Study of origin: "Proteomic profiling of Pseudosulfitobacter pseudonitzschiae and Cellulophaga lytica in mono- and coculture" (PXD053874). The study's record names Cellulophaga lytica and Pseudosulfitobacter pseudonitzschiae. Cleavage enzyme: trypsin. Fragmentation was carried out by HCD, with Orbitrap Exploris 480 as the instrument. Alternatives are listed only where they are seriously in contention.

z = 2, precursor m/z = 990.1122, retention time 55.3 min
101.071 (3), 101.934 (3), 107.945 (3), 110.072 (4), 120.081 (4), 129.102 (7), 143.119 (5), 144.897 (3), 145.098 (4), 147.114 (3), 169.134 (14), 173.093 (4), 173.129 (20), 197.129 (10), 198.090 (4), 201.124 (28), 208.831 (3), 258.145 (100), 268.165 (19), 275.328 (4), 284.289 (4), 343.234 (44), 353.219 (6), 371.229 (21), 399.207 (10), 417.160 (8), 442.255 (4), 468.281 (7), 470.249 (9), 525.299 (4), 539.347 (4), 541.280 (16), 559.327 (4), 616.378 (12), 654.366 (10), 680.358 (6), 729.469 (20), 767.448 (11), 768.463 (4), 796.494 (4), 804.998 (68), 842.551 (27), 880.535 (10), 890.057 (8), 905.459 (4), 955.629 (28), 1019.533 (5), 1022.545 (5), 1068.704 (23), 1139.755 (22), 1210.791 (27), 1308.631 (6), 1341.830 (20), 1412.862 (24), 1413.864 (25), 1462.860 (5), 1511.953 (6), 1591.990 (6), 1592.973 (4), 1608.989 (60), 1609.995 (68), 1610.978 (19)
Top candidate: TVGLPVAMAALLILNNKIK - near certain
Elemental formula: C91H163N23O23S | Precursor mass error: +4.3 ppm | Protein match: Saccharopine dehydrogenase (NADP(+), L-lysine-forming) (Celly_0913, F0RDJ7) | Taxon: Cellulophaga lytica | Observed mass: 1978.210 Da | Stretches of unproven order: T1-V2, N15-I18
Annotated peaks: 258.145 -> b3, 804.998 -> y15²⁺, 1609.995 -> y15 isotope, 1608.989 -> y15, 343.234 -> a4, 955.629 -> y8, 201.124 -> b2, 842.551 -> y7, 1210.791 -> y11, 1413.864 -> y13 isotope, 1412.862 -> y13, 1068.704 -> y9, 1139.755 -> y10, 371.229 -> b4, 1341.830 -> y12, 173.129 -> a2, 729.469 -> y6, 268.165 -> internal-GLP, 541.280 -> internal-PVAMAA, 169.134 -> internal-PV-CO, 616.378 -> y5, 197.129 -> internal-PV, 399.207 -> internal-PVAM, 890.057 -> y17²⁺, 468.281 -> b5, 129.102 -> y1-H2O, 1511.953 -> y14, 353.219 -> b4-H2O, 796.494 -> y15-NH3²⁺, 147.114 -> y1